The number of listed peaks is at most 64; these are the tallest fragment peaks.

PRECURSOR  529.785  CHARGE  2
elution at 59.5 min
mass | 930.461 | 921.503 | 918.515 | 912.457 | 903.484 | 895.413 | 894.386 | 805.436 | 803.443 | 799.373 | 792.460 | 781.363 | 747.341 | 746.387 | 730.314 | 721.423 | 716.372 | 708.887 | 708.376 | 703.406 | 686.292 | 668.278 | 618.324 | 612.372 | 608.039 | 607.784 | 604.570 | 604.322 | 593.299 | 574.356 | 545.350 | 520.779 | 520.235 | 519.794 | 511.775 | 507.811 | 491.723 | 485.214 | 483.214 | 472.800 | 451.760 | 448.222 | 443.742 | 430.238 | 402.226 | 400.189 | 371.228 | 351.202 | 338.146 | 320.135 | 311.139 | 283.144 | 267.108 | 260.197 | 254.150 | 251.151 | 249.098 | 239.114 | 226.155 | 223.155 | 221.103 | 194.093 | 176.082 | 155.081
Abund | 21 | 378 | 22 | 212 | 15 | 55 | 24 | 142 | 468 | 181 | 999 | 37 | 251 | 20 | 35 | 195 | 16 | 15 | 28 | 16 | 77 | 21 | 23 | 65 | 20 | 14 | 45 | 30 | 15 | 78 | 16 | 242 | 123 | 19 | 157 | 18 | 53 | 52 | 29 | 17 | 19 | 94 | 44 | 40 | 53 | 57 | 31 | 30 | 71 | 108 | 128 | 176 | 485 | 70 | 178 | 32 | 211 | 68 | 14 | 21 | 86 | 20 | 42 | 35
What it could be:
1. HEAFSNLLK 99%
Modifications: none
Elemental formula: C48H75N13O14
Monoisotopic mass: 1057.5556 Da
Share of listed intensity explained: 57%
Cleavages seen: 7 of 8
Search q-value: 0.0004
Peak identities: [(239.114, "a2"), (249.098, "b2-H2O"), (260.197, "y2"), (267.108, "b2"), (320.135, "b3-H2O"), (338.146, "b3"), (400.189, "b7²⁺"), (448.222, "b8-NH3²⁺"), (485.214, "b4"), (520.779, "precursor-H2O²⁺"), (574.356, "y5"), (668.278, "b6-H2O"), (686.292, "b6"), (721.423, "y6"), (781.363, "b7-H2O"), (792.460, "y7"), (799.373, "b7"), (912.457, "b8"), (921.503, "y8")]

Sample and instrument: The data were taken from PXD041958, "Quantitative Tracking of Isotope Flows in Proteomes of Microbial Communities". Recorded for this sample: organism: acid mine drainage microbial community; material: biofilm; time: time point 0; setting: laboratory bioreactor, 40 °C, aerobic. The proteins were cleaved with trypsin. The peptide ions were fragmented by CID; the mass spectrometer was LTQ Orbitrap Velos.